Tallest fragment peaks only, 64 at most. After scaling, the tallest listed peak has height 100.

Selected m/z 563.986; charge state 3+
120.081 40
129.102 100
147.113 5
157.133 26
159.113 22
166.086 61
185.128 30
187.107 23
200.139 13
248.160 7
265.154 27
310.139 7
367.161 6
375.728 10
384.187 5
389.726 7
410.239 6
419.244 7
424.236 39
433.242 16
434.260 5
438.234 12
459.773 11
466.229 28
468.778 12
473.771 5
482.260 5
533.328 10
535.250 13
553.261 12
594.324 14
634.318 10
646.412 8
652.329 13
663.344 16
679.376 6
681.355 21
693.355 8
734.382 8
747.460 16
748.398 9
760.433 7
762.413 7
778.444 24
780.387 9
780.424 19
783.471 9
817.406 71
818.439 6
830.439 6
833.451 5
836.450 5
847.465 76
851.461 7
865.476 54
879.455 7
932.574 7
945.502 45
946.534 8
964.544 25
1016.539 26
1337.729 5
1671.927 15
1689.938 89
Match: [Gln->pyro-Glu]-QLKEFEGKTLVSVTK
ID confidence: fairly high, 90%
PTMs: cyclisation to pyroglutamate on the N-terminus; Molecular formula: C77H128N18O24; Theoretical neutral mass: 1688.9349 Da; Share of listed intensity explained: 24%; Bond coverage: 9 of 14; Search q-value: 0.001; Precursor neutral mass: 1688.936 Da; Residues the ladder does not order: Q1-K3, F5-E6, G7-K8, S12-V13
Ions assigned: {"120.081": "Imm-F", "129.102": "y1-18", "147.113": "y1", "248.160": "y2", "434.260": "y4", "482.260": "b4", "533.328": "y5", "646.412": "y6", "747.460": "y7", "932.574": "y9", "1337.729": "y12", "1689.938": "precursor"}

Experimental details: Species in the dataset: Homo sapiens and Human immunodeficiency virus 1. Sample conditions: strain: CD4.221-C*12:02; material: B lymphoblastoid cells; treatment: HIV-1 NL4-3 infection; genotype: virus wild type; time: 3 days post infection; extract: HLA class I peptides (W6/32 immunoprecipitation); fraction: odd fraction pool. The peptides were measured without protease digestion. The instrument was Q Exactive HF.